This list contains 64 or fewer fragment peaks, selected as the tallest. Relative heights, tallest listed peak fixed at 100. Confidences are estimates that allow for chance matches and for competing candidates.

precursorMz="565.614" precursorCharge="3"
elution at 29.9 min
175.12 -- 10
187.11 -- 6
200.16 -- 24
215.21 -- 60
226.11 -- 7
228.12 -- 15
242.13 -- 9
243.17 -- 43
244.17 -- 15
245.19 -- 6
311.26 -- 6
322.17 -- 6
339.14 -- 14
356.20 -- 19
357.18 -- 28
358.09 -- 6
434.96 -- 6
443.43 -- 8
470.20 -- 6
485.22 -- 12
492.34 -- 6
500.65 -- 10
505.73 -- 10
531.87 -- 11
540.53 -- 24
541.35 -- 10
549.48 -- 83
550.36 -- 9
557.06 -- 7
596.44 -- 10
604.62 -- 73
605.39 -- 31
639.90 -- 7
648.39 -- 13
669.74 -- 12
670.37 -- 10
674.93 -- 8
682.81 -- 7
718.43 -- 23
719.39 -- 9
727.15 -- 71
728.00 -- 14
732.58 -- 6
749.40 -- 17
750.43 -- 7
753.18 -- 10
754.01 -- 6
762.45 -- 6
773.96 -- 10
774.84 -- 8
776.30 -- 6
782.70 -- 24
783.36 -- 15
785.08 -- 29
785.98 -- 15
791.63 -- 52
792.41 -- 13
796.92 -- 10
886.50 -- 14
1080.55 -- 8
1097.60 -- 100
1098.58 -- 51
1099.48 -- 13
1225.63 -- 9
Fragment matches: 1097.60: y8+, 549.48: y8++, 727.15: y11++, 215.21: a2+, 791.63: y12++, 1098.58: y8+ iso1, 243.17: b2+, 357.18: b3+, 540.53: y8-H2O++, 749.40: y5+, 886.50: y6+, 339.14: b3-H2O+ or b6-H2O++, 648.39: y4+, 669.74: y10++, 485.22: y3+, 500.65: y7++, 175.12: y1+, 1225.63: y9+, 1080.55: y8-NH3+, 750.43: y5+ iso1, 226.11: b2-NH3+, 470.20: b4+, 322.17: y2+, 434.96: y6-H2O++, 358.09: b3+ iso1
Shortlist: {"IENLQPNHTYYFR": 0.99}
Mods: none; Monoisotopic mass: 1693.8213 Da; Backbone bonds with an ion: 12 of 12; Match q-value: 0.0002; Protein: Fibronectin type III domain protein (Ccel_0277, B8I584); Position in protein: 480-492; Taxon: Ruminiclostridium cellulolyticum; Order not shown by the fragments: none

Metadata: Cleaved with trypsin. Spectra were recorded on LTQ Orbitrap Elite using HCD fragmentation. Fragment masses are of low resolution, good to about 0.5 m/z.